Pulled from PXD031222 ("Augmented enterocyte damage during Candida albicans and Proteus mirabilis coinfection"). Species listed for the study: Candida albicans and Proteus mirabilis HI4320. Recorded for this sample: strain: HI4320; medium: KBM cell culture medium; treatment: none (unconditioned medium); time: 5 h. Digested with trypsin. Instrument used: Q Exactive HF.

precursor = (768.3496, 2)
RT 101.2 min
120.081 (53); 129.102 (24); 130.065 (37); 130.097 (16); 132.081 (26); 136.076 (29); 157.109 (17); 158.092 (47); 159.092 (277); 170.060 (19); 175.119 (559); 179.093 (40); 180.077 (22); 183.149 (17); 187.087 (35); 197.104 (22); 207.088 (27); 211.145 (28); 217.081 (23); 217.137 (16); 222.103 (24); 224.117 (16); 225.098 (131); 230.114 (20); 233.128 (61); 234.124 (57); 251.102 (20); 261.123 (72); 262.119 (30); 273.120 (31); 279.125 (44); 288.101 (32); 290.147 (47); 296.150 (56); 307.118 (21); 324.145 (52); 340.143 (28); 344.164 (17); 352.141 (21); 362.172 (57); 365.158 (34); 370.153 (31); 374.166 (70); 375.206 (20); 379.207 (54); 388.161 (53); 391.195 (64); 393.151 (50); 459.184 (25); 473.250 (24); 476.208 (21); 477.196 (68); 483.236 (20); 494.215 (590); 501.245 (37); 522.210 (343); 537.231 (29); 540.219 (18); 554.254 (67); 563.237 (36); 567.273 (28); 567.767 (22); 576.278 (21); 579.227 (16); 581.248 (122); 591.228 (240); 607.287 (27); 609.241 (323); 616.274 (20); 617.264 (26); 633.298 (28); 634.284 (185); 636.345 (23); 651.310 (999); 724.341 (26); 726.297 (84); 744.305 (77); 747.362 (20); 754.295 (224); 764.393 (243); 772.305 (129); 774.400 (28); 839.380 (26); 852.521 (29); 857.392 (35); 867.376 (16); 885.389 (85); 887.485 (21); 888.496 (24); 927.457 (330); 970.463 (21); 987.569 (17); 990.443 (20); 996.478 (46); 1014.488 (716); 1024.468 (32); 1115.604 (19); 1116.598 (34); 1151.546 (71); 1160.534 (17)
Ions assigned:
mz,ion
175.119,y1 +R
290.147,y2 +D
391.195,y3 +T
554.254,y4 +Y
651.310,y5 +P
764.393,y6 +I
927.457,y7 +Y
1014.488,y8 +S
1151.546,y9 +H
576.278,y9 2+
522.210,b4
609.241,b5 +S
772.305,b6 +Y
885.389,b7 +I
157.109,y1-H2O
158.092,y1-NH3
273.120,y2-NH3
374.166,y3-NH3
537.231,y4-NH3
633.298,y5-H2O
634.284,y5-NH3
747.362,y6-NH3
996.478,y8-H2O
567.273,y9-H2O 2+
567.767,y9-NH3 2+
591.228,b5-H2O
754.295,b6-H2O
867.376,b7-H2O
494.215,a4
581.248,a5
744.305,a6
857.392,a7
183.149,int IP-CO
197.104,int HS-CO
207.088,int HS-H2O
211.145,int IP
217.081,int TD
225.098,int HS
233.128,int PY-CO
251.102,int SY
261.123,int PY
296.150,int WH-CO
324.145,int WH
362.172,int PYT
370.153,int HSY-H2O
388.161,int HSY
477.196,int PYTD
501.245,int HSYI
136.076,immonium Y
159.092,immonium W
Peptide candidates:
1. [Gln->pyro-Glu]-QSWHSYIPYTDR | 99%
Molecular formula: C71H94N18O21 | Monoisotopic mass: 1534.6841 Da | Precursor error: +0.4 ppm | Intensity explained: 83% | From protein: NADH-quinone oxidoreductase subunit C/D (nuoC, B4EZC8) | Protein positions: 262-273 | Species: Proteus mirabilis | Observed mass: 1534.685 Da | Order not shown by the fragments: Q1-W3